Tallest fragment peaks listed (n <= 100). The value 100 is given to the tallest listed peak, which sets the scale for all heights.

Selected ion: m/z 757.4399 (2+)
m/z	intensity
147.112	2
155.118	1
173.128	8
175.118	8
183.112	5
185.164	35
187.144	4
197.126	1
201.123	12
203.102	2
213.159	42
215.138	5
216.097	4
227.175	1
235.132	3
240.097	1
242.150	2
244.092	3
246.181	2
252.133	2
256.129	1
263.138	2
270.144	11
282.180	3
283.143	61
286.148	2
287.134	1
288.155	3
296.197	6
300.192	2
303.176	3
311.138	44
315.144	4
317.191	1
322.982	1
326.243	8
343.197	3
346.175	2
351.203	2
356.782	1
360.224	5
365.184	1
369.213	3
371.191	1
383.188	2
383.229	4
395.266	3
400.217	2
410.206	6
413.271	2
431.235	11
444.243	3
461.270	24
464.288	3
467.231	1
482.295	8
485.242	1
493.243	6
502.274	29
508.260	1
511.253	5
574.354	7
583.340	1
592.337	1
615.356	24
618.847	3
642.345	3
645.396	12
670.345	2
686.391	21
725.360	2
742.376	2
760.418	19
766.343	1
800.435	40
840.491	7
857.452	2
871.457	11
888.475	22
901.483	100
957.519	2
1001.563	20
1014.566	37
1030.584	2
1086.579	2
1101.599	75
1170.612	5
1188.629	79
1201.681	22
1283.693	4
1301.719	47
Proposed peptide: LVLSSITNALAQQR
Assignment confidence: secure, 99%
Other contenders: n/a
Theoretical neutral mass: 1512.8624 Da; Precursor error: +1.9 ppm; Intensity explained: 65%; Backbone bonds with an ion: 12 of 13; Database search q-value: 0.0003; Neutral mass: 1512.865 Da
Ion assignments: {"175.118": "y1", "303.176": "y2", "431.235": "y3", "502.274": "y4", "615.356": "y5", "686.391": "y6", "800.435": "y7", "901.483": "y8", "1014.566": "y9", "1101.599": "y10", "1188.629": "y11", "1301.719": "y12", "213.159": "b2", "326.243": "b3", "413.271": "b4", "286.148": "y2-NH3", "485.242": "y4-NH3", "1170.612": "y11-H2O", "1283.693": "y12-H2O", "395.266": "b4-H2O", "482.295": "b5-H2O", "185.164": "a2", "173.128": "int. LS-CO", "183.112": "int. LS-H2O", "187.144": "int. IT-CO", "197.126": "int. IT-H2O", "201.123": "int. LS", "215.138": "int. IT", "216.097": "int. TN", "270.144": "int. LSS-H2O", "282.180": "int. VLS-H2O", "287.134": "int. TNA", "288.155": "int. LSS", "300.192": "int. VLS", "400.217": "int. ITNA"}
Looks chimeric with: FYVTLQDAITNVK (2+, m/z 756.41): y1 147.112, y2 246.181, b2 311.138, y3 360.224, b3 410.206, y4 461.270, b4 511.253, y5 574.354, y6 645.396, y7 760.418, y8 888.475, y9 1001.563, y11 1201.681

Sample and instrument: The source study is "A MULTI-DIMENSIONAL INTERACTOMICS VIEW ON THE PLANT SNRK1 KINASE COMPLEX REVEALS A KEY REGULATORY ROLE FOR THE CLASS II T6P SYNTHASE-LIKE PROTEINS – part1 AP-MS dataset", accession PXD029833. The sample was taken from Arabidopsis thaliana. The sample was digested using trypsin.